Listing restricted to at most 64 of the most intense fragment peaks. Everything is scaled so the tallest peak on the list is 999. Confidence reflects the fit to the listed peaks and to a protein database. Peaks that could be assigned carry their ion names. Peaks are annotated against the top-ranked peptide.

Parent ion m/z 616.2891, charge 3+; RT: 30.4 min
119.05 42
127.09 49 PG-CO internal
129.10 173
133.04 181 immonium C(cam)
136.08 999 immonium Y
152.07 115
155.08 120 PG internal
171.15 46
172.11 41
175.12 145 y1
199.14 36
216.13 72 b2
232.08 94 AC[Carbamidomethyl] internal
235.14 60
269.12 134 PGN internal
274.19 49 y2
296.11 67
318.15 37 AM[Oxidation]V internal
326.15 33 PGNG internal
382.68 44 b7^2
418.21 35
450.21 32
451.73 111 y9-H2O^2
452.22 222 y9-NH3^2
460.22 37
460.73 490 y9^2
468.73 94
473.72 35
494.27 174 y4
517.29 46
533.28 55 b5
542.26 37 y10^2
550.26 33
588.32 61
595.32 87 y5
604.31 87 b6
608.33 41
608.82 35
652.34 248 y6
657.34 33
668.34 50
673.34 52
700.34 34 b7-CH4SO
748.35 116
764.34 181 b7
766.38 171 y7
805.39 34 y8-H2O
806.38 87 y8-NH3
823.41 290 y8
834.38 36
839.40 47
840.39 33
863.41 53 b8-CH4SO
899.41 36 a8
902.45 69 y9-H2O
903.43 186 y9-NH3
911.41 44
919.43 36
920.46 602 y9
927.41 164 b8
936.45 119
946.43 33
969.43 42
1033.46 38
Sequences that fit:
1. SKAM[Oxidation]VAC[Carbamidomethyl]YPGNGTGYVR [0.99]
Modified residues: oxidation on M4 and carbamidomethylation on C7; Chemical formula: C78H123N23O25S2; Monoisotopic mass: 1845.8502 Da; Bonds covered: 12 of 16; Protein: Prolyl hydroxylase EGLN3 (EGLN3, Q9H6Z9); Location: 118-134; Taxon: Homo sapiens

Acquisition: The sample material stems from Homo sapiens. Sample details: strain: HEK293T; medium: DMEM with 10% fetal calf serum and 2 mM glutamine; method: Q Exactive, HCD, label-free. Protease for the digest: trypsin. Fragmented using HCD.